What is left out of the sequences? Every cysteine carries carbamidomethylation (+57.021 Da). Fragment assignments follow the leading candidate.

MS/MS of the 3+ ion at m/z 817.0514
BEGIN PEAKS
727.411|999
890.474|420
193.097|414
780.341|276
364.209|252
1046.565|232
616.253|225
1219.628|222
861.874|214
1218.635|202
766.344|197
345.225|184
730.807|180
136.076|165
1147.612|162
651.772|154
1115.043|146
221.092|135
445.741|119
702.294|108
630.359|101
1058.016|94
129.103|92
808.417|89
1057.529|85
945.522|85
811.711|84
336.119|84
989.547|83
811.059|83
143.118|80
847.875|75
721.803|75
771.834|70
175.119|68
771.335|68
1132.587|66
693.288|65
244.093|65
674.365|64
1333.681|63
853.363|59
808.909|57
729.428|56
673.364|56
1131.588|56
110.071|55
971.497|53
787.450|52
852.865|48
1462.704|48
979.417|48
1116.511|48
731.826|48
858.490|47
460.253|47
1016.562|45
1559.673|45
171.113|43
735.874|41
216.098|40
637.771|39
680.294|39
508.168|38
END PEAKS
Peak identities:
175.12,y1 +R
345.23,y3 +IG
460.25,y4 +D
630.36,y6 +GI
727.41,y7 +P
364.21,y7++
890.47,y8 +Y
445.74,y8++
989.55,y9 +V
1046.57,y10 +G
1147.61,y11 +T
1333.68,y13 +DA
735.87,y14++ +H
971.50,y18++
221.09,b2 +GY
336.12,b3 +D
508.17,b5 +GD
979.42,b9
616.25,b11++ +HD
651.77,b12++ +A
702.29,b13++ +T
730.81,b14++ +G
1559.67,b15 +V
780.34,b15++
861.87,b16++ +Y
693.29,b13-H2O++
721.80,b14-H2O++
771.34,b15-H2O++
771.83,b15-NH3++
852.87,b16-H2O++
853.36,b16-NH3++
193.10,a2
143.12,int GI-CO
171.11,int GI
216.10,int TN
110.07,imm. H
136.08,imm. Y
Best candidate: GYDGDTNKQHDATGVYPGIDIGR - almost certain, 99%
PTMs: none | Molecular formula: C104H157N31O38 | Calculated monoisotopic mass: 2448.1306 Da | Precursor mass error: +0.7 ppm | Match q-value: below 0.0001

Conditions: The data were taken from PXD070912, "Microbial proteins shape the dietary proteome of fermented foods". Recorded for this sample: material: tempeh; extract: SDS lysate, S-Trap tryptic peptides. Digestion was done with trypsin. Fragmentation was carried out by HCD, with Orbitrap Exploris 480 as the instrument.